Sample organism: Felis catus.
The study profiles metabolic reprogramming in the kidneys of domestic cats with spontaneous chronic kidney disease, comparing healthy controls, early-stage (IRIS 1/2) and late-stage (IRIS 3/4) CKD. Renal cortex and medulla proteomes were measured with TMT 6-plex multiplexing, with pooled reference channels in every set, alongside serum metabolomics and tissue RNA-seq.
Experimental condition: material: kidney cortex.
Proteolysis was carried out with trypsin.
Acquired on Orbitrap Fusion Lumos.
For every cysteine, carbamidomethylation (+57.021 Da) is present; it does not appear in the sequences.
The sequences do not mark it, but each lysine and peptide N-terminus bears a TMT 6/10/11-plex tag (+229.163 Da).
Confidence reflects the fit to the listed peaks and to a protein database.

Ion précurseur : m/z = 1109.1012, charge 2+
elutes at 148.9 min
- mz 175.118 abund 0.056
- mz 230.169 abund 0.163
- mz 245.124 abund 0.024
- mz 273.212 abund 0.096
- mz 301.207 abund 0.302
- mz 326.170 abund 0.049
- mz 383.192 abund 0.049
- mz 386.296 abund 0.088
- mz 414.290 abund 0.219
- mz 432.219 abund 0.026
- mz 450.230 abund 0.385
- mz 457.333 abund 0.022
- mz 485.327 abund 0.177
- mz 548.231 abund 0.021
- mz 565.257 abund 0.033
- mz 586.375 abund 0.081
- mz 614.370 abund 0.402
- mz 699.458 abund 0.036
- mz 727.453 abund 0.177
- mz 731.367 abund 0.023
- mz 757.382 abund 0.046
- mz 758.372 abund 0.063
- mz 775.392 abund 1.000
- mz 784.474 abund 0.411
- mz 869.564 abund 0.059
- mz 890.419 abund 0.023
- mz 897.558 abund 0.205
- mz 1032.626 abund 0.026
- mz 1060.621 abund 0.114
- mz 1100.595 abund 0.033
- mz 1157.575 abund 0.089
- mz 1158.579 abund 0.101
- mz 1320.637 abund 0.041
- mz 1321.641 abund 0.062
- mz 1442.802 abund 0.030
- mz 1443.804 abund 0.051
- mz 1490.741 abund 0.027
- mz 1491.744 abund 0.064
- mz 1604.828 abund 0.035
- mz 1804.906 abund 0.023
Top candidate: AIAELGIYPAVDPLDSTSR
Match confidence: very strong
Monoisotopic mass: 2216.1892 Da
Share of listed intensity explained: 97%
Backbone bonds with an ion: 13 of 18
Matched peaks:
175.118: y1
230.169: cleaved tag
245.124: y2-NH3
273.212: a1
301.207: b1
326.170: internal DPL
383.192: internal PAVD
386.296: a2
414.290: b2
432.219: y4-H2O
450.230: y4
457.333: a3
485.327: b3
548.231: y5-NH3
565.257: y5
586.375: a4
614.370: b4
699.458: a5
727.453: b5
757.382: y7-H2O
758.372: y7-NH3
775.392: y7
784.474: b6
869.564: a7
890.419: y8
897.558: b7
1032.626: a8
1060.621: b8
1100.595: p-NH3++
1157.575: y11
1158.579: y11 isotope
1320.637: y12
1321.641: y12 isotope
1442.802: b12
1443.804: b12 isotope
1490.741: y14